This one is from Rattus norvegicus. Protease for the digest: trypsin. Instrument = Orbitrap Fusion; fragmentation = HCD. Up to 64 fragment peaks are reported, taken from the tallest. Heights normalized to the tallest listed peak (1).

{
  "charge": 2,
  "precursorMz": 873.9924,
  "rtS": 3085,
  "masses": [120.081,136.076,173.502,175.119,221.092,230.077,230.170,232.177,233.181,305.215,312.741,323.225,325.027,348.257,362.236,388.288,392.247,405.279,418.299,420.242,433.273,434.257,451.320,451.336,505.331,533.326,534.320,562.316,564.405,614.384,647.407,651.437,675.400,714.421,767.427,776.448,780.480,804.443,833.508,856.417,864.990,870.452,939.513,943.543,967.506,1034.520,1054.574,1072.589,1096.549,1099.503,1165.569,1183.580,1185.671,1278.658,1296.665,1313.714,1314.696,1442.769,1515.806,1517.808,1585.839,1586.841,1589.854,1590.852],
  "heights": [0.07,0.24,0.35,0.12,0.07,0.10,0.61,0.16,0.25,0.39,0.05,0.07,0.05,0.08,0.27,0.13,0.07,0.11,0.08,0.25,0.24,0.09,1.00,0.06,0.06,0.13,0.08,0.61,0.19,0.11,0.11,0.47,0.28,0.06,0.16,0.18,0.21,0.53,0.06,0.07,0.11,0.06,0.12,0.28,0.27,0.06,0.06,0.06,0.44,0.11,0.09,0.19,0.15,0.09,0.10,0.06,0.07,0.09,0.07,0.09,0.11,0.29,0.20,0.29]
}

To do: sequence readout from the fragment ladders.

For precursor m/z 873.9924 and charge 2+: neutral mass 1745.970 Da.

y series read C-terminus first; origin at water plus a proton (19.018):
y1 451.320: +432.302 = K(+304.21)
y2 564.405: +113.085 = L/I
y3 651.437: +87.032 = S
y4 780.480: +129.043 = E
y5 943.543: +163.063 = Y
y6 1072.589: +129.046 = E
y7 1185.671: +113.082 = L/I
Gap from the last y ion to MH+: 561.31 = a gap that fits A + W, or C(+57.02) + P, or E + Q, after taking off the terminal +304.21 (order open)

In the b series, reading runs from the N-terminus and begins at a proton (1.007):
b1 362.236: +361.229 = G with the terminal +304.21
b2 433.273: +71.037 = A
b3 562.316: +129.043 = E
b4 675.400: +113.084 = L/I
b5 804.443: +129.043 = E
b6 967.506: +163.063 = Y
b7 1096.549: +129.043 = E
b8 1183.580: +87.031 = S
b9 1296.665: +113.085 = L/I
From the last b ion up to MH+ less water: 432.30 = K(+304.21)

Spectrum assigned to (tmtpro)-GAELEYESLK(tmtpro) (calc. 1745.970 Da). The mass differences alone cannot distinguish L from I.

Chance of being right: 99%
Identified fragments: 451.320 = y1 +K(tmtpro), 564.405 = y2 +L, 651.437 = y3 +S, 780.480 = y4 +E, 943.543 = y5 +Y, 1072.589 = y6 +E, 1185.671 = y7 +L, 362.236 = b1 +(tmtpro)-G, 433.273 = b2 +A, 562.316 = b3 +E, 675.400 = b4 +L, 804.443 = b5 +E, 967.506 = b6 +Y, 1096.549 = b7 +E, 1183.580 = b8 +S, 1296.665 = b9 +L, 1054.574 = y6-H2O, 1165.569 = b8-H2O, 1278.658 = b9-H2O, 405.279 = a2, 534.320 = a3, 647.407 = a4, 776.448 = a5, 939.513 = a6, 864.990 = p-H2O++, 136.076 = Imm-Y, 305.215 = whole tag